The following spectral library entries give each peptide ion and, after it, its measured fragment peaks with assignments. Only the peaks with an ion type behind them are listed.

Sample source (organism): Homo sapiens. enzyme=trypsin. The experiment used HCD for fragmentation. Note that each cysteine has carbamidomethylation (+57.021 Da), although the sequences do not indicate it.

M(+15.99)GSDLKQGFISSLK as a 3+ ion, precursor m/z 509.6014
101.072:0.26 = immonium Q
104.054:0.17 = immonium M
120.081:0.50 = immonium F
129.103:1.00 = y1-H2O
130.087:0.19 = y1-NH3
141.066:0.11 = b2-CH4SO
147.113:0.33 = y1
177.070:0.05 = a2
205.065:0.16 = b2
260.196:0.14 = y2
343.125:0.19 = b4-CH4SO
347.226:0.08 = y3
407.122:0.08 = b4
431.244:0.17 = y8-H2O++
434.263:0.41 = y4
456.205:0.13 = b5-CH4SO
488.268:0.72 = parent-CH4SO+++
504.294:0.10 = y9++
547.345:0.25 = y5
560.843:0.16 = y10++
584.305:0.09 = b6-CH4SO
618.351:0.14 = y11++
690.381:0.16 = y13++
751.437:0.46 = y7
862.462:0.15 = y8-NH3
879.489:0.21 = y8
Estimated confidence: 0.99

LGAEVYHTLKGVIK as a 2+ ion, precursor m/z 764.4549
110.073:0.20 = immonium H
129.068:0.08 = internal GA
129.104:0.59 = y1-H2O
130.088:0.39 = y1-NH3
147.115:0.72 = y1
171.115:0.63 = b2
201.090:0.21 = internal AE
242.153:0.44 = b3
242.189:0.08 = y2-H2O
258.111:0.41 = internal GAE
260.200:0.70 = y2
301.133:0.15 = internal YH
343.202:0.27 = a4
357.181:0.31 = internal GAEV
371.198:0.76 = b4
398.282:0.17 = y4-H2O
402.180:0.08 = internal YHT
416.292:0.45 = y4
442.272:0.34 = a5
470.267:0.33 = b5
544.387:0.28 = y5
633.336:0.20 = b6
657.474:0.22 = y6
758.524:0.53 = y7
770.396:0.30 = b7
871.443:0.21 = b8
895.582:0.94 = y8
966.513:0.18 = b9-H2O
984.528:0.15 = b9
985.526:0.16 = b9 isotope
1058.650:1.00 = y9
1169.649:0.17 = b11
1268.717:0.49 = b12
1381.808:0.22 = b13
Estimated confidence: 0.99

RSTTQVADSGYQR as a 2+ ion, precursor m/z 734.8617
112.088:0.03 = immonium R-NH3
136.076:0.13 = immonium Y
157.109:0.08 = y1-H2O
158.092:0.03 = y1-NH3
175.119:0.27 = y1
189.086:0.01 = internal ST
244.141:0.01 = b2
286.151:0.09 = y2-NH3
449.214:0.01 = y3-NH3
523.262:0.02 = y4
593.265:0.02 = y5-NH3
610.295:1.00 = y5
645.366:0.03 = a6
673.366:0.03 = b6
726.349:0.03 = parent-NH3++
744.400:0.08 = b7
796.360:0.02 = y7
842.395:0.07 = b8-NH3
859.429:0.74 = b8
895.429:0.03 = y8
1124.534:0.03 = y10
1138.544:0.02 = a11
1166.538:0.10 = b11
1225.591:0.02 = y11
1294.605:0.13 = b12
1312.617:0.09 = y12
Estimated confidence: 0.99

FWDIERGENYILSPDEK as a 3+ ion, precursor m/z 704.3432
120.081:1.00 = immonium F
129.103:0.17 = y1-H2O
130.066:0.07 = y2-NH3++
130.087:0.08 = y1-NH3
136.076:0.36 = immonium Y
147.113:0.10 = y1
159.092:0.21 = immonium W
187.087:0.17 = y3-H2O++
213.088:0.07 = internal PD
258.145:0.18 = y2-H2O
276.156:0.35 = y2
306.160:0.44 = a2
334.155:0.25 = b2
470.223:0.07 = y4-H2O
488.235:0.50 = y4
557.258:0.07 = y5-H2O
575.267:0.33 = y5
688.354:0.38 = y6
801.437:0.08 = y7
889.437:0.07 = y15++
1147.526:0.15 = b9
Estimated confidence: 0.99

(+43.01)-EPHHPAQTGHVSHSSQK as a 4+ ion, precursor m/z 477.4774
110.072:1.00 = immonium H
129.103:0.46 = y1-H2O
130.087:0.15 = y1-NH3
145.061:0.84 = a1
147.113:0.22 = y1
173.056:0.66 = b1
258.145:0.10 = y2-NH3
296.136:0.07 = internal TGH
297.156:0.11 = internal PAQ
345.182:0.05 = y3-NH3
362.204:0.12 = y3
372.178:0.37 = internal PHH
407.167:0.07 = b3
449.235:0.22 = y4
544.229:0.07 = b4
586.296:0.16 = y5
592.287:0.13 = internal PAQTGH
655.315:0.04 = y6-H2O
673.329:0.42 = y6
772.396:0.19 = y7
909.448:0.06 = y8
966.477:0.08 = y9
1067.533:0.08 = y10
Estimated confidence: 0.99